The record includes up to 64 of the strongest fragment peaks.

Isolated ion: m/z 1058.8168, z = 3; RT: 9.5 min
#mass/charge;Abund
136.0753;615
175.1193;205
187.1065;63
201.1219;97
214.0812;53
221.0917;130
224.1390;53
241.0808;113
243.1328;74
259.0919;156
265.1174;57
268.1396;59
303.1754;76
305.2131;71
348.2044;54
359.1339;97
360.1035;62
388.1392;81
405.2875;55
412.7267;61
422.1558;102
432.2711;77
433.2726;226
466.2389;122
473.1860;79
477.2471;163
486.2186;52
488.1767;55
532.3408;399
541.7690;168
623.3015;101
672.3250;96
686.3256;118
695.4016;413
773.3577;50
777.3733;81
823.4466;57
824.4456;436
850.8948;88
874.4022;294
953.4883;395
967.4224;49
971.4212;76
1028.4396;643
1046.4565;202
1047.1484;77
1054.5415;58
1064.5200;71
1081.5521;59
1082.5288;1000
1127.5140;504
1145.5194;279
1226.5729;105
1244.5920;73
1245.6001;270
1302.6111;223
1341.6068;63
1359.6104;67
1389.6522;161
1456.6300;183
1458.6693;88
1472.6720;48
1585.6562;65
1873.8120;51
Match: unknown
Measured neutral mass: 3173.429 Da

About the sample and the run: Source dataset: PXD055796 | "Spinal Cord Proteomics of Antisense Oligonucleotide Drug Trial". Sample origin: Homo sapiens. Protein cleavage by trypsin. The peptide ions were fragmented by HCD; the mass spectrometer was Orbitrap Astral.